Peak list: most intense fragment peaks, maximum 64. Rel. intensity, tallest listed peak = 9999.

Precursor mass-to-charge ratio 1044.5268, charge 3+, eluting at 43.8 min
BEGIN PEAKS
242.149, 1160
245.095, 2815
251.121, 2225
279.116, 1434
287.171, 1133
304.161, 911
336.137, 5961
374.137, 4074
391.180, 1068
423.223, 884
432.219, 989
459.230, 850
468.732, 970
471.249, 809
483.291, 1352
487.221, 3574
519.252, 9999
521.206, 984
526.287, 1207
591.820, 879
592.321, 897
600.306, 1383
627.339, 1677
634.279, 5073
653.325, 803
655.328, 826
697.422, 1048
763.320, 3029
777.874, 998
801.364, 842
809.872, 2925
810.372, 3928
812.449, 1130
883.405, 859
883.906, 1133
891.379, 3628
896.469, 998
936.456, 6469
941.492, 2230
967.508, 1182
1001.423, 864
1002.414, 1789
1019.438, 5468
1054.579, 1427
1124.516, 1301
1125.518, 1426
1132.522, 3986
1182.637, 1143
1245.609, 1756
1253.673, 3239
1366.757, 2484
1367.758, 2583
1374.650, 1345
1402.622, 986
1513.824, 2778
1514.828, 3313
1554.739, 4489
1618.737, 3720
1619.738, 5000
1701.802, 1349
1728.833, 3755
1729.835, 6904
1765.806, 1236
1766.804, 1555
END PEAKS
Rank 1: TGKPVTLDELQAIFPM(+15.99)ELIQQEN(+0.98)SQER, 0.95
Monoisotopic mass: 3130.5492 Da
Precursor error: +3.0 ppm
Matched intensity: 76%
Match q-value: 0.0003
Neutral mass: 3130.559 Da
Identified fragments:
BEGIN PEAKS
242.149, 1160 "b(5)^2"
245.095, 2815 "int PM(+15.99)"
251.121, 2225 "y(4)-H2O^2"
279.116, 1434 "unknown"
287.171, 1133 "b(3)"
304.161, 911 "y(2)"
336.137, 5961 "unknown"
374.137, 4074 "int PM(+15.99)E"
391.180, 1068 "unknown"
423.223, 884 "unknown"
432.219, 989 "y(3)"
459.230, 850 "unknown"
468.732, 970 "unknown"
471.249, 809 "b(9)^2"
483.291, 1352 "b(5)"
487.221, 3574 "int PM(+15.99)EL"
519.252, 9999 "y(4)"
521.206, 984 "int FPM(+15.99)E"
526.287, 1207 "int PVTLD"
591.820, 879 "b(11)^2"
592.321, 897 "b(11)^2 13C"
600.306, 1383 "int PM(+15.99)ELI"
627.339, 1677 "b(12)^2"
634.279, 5073 "y(5)"
653.325, 803 "unknown"
655.328, 826 "int PVTLDE"
697.422, 1048 "b(7)"
763.320, 3029 "y(6)"
777.874, 998 "y(13)-CH4SO^2"
801.364, 842 "y(13)-NH3^2"
809.872, 2925 "y(13)^2"
810.372, 3928 "y(13)^2 13C"
812.449, 1130 "b(8)"
883.405, 859 "y(14)^2"
883.906, 1133 "y(14)^2 13C"
891.379, 3628 "y(7)"
896.469, 998 "unknown"
936.456, 6469 "unknown"
941.492, 2230 "b(9)"
967.508, 1182 "unknown"
1001.423, 864 "y(8)-H2O"
1002.414, 1789 "y(8)-NH3"
1019.438, 5468 "y(8)"
1054.579, 1427 "b(10)"
1124.516, 1301 "unknown"
1125.518, 1426 "unknown"
1132.522, 3986 "y(9)"
1182.637, 1143 "b(11)"
1245.609, 1756 "y(10)"
1253.673, 3239 "b(12)"
1366.757, 2484 "b(13)"
1367.758, 2583 "b(13) 13C"
1374.650, 1345 "y(11)"
1402.622, 986 "unknown"
1513.824, 2778 "b(14)"
1514.828, 3313 "b(14) 13C"
1554.739, 4489 "y(13)-CH4SO"
1618.737, 3720 "y(13)"
1619.738, 5000 "y(13) 13C"
1701.802, 1349 "y(14)-CH4SO"
1728.833, 3755 "unknown"
1729.835, 6904 "unknown"
1765.806, 1236 "y(14)"
1766.804, 1555 "y(14) 13C"
END PEAKS

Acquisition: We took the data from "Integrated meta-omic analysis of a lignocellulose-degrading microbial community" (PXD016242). Sample details: organism: SEM1b microbial consortium (Ruminiclostridium thermocellum, Coprothermobacter proteolyticus, Methanothermobacter thermautotrophicus and others); material: cells from culture; medium: spruce cellulose medium; time: 18 h. Digest: trypsin. Instrument and fragmentation method: Q Exactive, HCD.